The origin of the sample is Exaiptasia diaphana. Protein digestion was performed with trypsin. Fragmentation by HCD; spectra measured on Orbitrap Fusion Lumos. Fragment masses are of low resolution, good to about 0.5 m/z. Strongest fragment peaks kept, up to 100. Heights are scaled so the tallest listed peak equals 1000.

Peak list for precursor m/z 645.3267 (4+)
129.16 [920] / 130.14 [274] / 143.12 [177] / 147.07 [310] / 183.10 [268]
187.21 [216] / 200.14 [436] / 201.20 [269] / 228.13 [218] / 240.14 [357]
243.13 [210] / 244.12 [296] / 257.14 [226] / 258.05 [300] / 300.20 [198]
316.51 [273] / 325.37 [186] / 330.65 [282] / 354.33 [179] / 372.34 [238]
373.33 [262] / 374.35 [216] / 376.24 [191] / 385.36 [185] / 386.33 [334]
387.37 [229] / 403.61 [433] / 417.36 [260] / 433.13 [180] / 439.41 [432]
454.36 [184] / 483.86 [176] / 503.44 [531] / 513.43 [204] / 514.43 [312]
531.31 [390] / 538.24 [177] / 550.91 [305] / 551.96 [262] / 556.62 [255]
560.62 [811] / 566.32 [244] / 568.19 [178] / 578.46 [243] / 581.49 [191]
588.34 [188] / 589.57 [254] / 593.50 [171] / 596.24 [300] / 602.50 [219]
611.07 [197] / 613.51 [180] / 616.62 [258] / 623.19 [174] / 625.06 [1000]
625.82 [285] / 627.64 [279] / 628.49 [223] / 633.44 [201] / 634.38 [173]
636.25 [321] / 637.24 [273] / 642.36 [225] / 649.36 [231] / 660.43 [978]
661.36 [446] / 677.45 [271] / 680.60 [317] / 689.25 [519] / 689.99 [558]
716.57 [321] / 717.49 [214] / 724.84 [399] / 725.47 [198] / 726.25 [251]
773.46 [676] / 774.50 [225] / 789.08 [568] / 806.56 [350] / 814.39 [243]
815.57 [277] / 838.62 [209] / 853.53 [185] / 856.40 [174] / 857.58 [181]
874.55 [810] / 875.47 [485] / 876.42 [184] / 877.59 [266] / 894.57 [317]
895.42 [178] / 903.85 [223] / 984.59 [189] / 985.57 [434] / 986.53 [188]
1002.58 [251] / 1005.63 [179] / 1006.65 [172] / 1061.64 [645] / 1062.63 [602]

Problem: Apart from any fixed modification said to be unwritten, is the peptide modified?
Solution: No modification to report.

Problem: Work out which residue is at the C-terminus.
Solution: K, that is, lysine.

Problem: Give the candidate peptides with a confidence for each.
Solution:
- HKIAQVEAQNEEAQQTIEQQQK	0.99

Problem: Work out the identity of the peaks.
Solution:
- y1-H2O, 129.16
- y1, 147.07
- b8²⁺, 439.41
- b9²⁺, 503.44
- y4, 531.31
- b10²⁺, 560.62
- b5, 578.46
- b11²⁺, 625.06
- y5-H2O, 642.36
- y5, 660.43
- y5 iso1, 661.36
- b6, 677.45
- b12²⁺, 689.25
- b13²⁺, 724.84
- y6, 773.46
- y6 iso1, 774.50
- b14²⁺, 789.08
- b7, 806.56
- y7, 874.55
- y7 iso1, 875.47
- b8, 877.59
- y8-H2O, 984.59
- y8, 1002.58
- b9, 1005.63

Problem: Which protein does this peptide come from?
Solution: Uncharacterized protein (A0A913WWE5), residues 2172 to 2193.